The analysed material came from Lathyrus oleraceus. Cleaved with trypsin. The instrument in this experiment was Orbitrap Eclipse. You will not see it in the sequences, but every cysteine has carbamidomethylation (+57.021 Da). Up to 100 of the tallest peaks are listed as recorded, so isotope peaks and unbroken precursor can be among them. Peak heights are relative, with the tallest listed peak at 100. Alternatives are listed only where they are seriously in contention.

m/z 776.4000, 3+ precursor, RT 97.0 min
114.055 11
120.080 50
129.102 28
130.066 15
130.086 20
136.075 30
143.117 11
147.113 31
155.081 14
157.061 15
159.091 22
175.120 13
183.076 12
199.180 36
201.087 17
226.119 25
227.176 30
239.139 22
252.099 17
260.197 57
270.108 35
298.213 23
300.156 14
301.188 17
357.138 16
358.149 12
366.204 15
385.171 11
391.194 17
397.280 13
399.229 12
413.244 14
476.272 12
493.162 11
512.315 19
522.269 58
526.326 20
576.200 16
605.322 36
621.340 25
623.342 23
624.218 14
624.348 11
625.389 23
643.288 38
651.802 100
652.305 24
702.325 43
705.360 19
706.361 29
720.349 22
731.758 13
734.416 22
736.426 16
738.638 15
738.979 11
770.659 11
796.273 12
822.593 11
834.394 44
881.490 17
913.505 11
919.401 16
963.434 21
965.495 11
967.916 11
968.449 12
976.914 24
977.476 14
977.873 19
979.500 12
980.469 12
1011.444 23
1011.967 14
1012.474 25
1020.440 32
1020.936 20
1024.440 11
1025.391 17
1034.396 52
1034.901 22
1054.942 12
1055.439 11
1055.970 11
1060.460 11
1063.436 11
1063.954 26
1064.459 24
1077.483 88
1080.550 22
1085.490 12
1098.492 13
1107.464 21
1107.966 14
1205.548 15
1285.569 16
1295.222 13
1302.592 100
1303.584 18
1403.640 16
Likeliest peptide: LLAVEVLWTPQNENDTLSER
Match probability: 99%
Other candidates: -
Modifications: none | Calculated mass: 2326.1805 Da | Error: -1.0 ppm | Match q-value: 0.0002 | Protein match: Myelin-associated oligodendrocyte basic protein (KIW84_030383, A0A9D5ATV1) | Species: Pisum sativum | Precursor neutral mass: 2326.178 Da
Labelled peaks: y11+ = 1302.59, y11++ = 651.80, y9+ = 1077.48, y7+ = 834.39, y12++ = 702.33, y11-NH3++ = 643.29, a2+ = 199.18, y5+ = 605.32, b2+ = 227.18, y11++ isotope = 652.31, b6+ = 625.39, b3+ = 298.21, y6+ = 720.35, Imm-W = 159.09, y8+ = 963.43, b5+ = 526.33, y11+ isotope = 1303.58, y3+ = 391.19, y11-NH3+ = 1285.57, y12+ = 1403.64, y10+ = 1205.55, internal AVE = 300.16, y1+ = 175.12, b4+ = 397.28, y9-NH3+ = 1060.46